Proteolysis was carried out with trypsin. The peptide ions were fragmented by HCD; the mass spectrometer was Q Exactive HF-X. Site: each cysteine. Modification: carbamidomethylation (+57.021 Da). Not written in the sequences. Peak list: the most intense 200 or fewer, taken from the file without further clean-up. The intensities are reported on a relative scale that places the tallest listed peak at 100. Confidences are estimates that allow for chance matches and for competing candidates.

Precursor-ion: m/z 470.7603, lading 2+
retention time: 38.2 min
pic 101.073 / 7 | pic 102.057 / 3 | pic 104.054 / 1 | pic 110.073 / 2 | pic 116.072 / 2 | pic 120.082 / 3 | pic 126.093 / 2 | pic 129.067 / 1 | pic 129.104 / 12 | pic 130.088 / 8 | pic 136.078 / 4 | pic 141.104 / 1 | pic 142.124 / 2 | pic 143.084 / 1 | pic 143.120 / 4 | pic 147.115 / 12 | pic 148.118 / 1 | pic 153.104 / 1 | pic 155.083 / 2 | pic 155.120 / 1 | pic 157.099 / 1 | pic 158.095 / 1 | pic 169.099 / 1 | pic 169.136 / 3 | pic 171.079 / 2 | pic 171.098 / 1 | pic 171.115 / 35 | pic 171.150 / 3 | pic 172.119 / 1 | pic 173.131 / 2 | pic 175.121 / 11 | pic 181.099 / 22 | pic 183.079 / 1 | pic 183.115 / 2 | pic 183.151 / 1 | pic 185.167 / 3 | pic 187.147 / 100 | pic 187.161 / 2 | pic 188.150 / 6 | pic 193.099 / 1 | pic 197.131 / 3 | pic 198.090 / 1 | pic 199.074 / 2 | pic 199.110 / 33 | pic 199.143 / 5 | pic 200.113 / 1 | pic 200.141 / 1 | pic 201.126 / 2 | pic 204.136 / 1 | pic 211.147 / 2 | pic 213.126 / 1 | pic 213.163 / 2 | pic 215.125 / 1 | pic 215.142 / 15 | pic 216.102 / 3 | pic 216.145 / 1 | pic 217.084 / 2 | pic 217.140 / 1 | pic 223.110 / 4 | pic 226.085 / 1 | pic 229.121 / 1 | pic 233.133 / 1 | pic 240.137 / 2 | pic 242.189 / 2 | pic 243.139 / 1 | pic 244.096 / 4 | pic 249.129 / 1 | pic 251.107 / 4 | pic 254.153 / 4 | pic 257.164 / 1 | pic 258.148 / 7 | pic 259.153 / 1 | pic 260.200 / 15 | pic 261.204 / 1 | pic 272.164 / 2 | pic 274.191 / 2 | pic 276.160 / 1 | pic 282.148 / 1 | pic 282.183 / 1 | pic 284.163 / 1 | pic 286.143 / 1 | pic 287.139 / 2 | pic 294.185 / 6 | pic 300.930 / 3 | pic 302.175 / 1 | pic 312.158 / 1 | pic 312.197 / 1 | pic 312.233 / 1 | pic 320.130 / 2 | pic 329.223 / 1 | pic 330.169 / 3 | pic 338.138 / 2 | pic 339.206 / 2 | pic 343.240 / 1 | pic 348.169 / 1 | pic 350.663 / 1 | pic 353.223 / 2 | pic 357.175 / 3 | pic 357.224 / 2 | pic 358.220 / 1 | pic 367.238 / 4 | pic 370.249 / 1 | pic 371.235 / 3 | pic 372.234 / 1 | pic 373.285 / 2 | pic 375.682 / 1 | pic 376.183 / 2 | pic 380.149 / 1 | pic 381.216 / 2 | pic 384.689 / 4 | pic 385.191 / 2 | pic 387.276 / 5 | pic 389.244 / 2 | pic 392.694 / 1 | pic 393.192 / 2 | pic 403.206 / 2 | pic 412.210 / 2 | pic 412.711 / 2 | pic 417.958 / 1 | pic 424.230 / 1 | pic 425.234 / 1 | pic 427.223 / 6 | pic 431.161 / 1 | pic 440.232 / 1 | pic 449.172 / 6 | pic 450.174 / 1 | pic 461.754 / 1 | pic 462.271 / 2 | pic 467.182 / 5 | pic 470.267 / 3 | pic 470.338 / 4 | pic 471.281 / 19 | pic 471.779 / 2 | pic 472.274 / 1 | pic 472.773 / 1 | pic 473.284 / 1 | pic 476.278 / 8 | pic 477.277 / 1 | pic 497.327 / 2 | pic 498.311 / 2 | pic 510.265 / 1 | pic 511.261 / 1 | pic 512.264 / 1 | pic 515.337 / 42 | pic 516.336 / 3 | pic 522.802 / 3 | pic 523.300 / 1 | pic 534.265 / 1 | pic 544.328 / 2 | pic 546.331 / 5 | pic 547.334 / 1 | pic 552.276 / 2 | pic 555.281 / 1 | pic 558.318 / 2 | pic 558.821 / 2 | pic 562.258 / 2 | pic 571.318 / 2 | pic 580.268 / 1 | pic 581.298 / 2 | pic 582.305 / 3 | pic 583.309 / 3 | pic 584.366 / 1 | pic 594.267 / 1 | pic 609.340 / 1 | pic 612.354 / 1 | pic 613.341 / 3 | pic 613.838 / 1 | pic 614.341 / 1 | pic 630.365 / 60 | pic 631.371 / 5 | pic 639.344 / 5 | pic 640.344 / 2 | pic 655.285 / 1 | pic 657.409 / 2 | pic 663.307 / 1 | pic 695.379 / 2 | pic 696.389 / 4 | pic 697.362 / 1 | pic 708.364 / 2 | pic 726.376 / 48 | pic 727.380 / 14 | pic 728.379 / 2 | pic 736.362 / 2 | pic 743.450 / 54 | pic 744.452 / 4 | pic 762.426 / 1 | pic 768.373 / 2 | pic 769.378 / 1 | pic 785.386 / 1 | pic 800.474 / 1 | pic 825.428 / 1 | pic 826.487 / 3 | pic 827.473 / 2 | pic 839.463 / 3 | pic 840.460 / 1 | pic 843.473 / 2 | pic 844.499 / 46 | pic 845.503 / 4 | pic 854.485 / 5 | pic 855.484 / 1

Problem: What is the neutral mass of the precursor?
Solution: In daltons, 939.506, from (m/z − 1.00728) × 2.

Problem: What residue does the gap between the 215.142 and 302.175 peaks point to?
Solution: Observed difference: 87.033. Matching residue: serine (S). Residue mass: 87.032.

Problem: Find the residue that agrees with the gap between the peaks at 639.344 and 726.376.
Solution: Observed 87.032, residue mass 87.032, matched to serine (S).

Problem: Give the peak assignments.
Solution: 187.147: a2; 726.376: y6; 260.200: y2; 215.142: b2; 727.380: y6 M+1; 129.104: y1-18; 147.115: y1; 476.278: y4; 130.088: y1-17; 188.150: a2 M+1; 639.344: y5; 467.182: int(SYSE); 136.078: Y immonium; 197.131: b2-18; 839.463: y7; 102.057: E immonium; 371.235: y3-18; 330.169: int(SEL); 728.379: y6 M+2; 389.244: y3; 640.344: y5 M+1; 552.276: b5; 320.130: int(SYS-18); 708.364: y6-18; 338.138: int(SYS); 242.189: y2-18; 312.158: int(SEL-18); 302.175: b3; 477.277: y4 M+1; 840.460: y7 M+1; 261.204: y2 M+1; 461.754: prec-18(2+); 216.145: b2 M+1; 534.265: b5-18; 148.118: y1 M+1; 663.307: b6-18; 380.149: int(YSE); 284.163: b3-18

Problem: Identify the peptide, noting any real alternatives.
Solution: TLSYSELK [99%]

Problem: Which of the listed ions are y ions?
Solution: y1, y2, y3, y4, y5, y6 and y7.

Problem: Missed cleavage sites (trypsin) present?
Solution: It has none.

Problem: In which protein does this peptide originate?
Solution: Global transcriptional regulator CodY (codY, A0A2R8A0Y0, Carnobacterium divergens), residues 184 to 191; number of other genes with the same peptide: 1.